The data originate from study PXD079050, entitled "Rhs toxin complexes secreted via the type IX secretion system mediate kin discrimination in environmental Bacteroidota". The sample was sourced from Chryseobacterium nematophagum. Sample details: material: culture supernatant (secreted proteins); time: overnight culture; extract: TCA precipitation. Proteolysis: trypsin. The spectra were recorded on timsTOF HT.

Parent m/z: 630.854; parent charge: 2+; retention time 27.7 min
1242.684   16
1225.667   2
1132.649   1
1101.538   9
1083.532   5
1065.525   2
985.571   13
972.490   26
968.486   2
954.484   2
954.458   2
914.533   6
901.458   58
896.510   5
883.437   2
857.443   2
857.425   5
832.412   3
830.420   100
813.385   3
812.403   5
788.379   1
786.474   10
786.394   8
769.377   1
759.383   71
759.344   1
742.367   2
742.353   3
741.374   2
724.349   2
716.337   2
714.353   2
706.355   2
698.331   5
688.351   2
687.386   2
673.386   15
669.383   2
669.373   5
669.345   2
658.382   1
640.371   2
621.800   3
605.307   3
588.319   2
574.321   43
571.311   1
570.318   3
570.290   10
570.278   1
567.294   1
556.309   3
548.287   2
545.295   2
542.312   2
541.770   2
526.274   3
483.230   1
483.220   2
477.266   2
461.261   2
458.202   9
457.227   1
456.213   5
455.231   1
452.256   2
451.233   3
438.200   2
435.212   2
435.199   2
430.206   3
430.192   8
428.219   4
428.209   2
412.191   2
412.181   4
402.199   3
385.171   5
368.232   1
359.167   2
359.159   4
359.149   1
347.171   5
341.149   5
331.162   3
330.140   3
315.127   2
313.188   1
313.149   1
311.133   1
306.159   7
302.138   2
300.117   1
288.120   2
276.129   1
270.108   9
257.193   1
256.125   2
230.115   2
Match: QFAQLVPSDKK 0.99
Bond coverage: 7 of 10 | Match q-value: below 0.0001 | Organism: Chryseobacterium nematophagum | Neutral mass: 1259.693 Da | Residues the ladder does not order: S8-K11
Fragment annotation:
477.266	y4
574.321	y5
673.386	y6
786.474	y7
914.533	y8
985.571	y9
1132.649	y10
276.129	b2
347.171	b3
588.319	b5
687.386	b6
556.309	y5-H2O
896.510	y8-H2O
330.140	b3-NH3
457.227	b4-H2O
458.202	b4-NH3
669.373	b6-H2O
968.486	b9-H2O
300.117	internal-PSD
313.149	internal-SDK-H2O
313.188	internal-AQL
331.162	internal-SDK